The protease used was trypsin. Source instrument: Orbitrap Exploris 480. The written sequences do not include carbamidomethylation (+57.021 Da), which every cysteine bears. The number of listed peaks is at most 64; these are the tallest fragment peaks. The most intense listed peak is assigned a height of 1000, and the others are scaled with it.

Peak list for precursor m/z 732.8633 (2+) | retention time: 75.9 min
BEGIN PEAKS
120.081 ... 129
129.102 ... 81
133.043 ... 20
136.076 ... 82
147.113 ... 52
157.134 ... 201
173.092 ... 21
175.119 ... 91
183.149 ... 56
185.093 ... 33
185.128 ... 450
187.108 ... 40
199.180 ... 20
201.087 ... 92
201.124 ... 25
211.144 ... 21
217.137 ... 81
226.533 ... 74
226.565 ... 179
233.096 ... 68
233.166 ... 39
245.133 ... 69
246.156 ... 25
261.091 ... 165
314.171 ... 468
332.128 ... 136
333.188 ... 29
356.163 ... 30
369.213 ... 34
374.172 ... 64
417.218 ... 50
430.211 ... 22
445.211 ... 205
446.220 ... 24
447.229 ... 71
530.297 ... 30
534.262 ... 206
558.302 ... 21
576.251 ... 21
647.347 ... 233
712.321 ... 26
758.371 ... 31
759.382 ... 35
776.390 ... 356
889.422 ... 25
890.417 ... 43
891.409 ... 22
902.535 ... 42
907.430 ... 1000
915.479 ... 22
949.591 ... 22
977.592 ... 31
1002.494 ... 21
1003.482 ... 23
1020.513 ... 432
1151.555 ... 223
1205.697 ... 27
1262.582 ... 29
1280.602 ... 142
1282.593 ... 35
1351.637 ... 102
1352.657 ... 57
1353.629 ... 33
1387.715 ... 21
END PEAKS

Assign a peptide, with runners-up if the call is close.
IAEMIMELSNSAR
Posterior probability: 99%

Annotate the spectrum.
157.134 = a2 | 173.092 = int. AE-CO | 175.119 = y1 | 185.128 = b2 | 201.087 = int. AE | 201.124 = int. LS | 217.137 = int. MI-CO | 233.096 = int. EM-CO | 245.133 = int. MI | 246.156 = y2 | 261.091 = int. EM | 314.171 = b3 | 332.128 = int. AEM | 333.188 = y3 | 356.163 = int. EMI-H2O | 374.172 = int. EMI | 417.218 = a4 | 445.211 = b4 | 447.229 = y4 | 534.262 = y5 | 647.347 = y6 | 776.390 = y7 | 889.422 = y8-H2O | 907.430 = y8 | 1003.482 = y9-NH3 | 1020.513 = y9 | 1151.555 = y10 | 1262.582 = y11-H2O | 1280.602 = y11 | 1351.637 = y12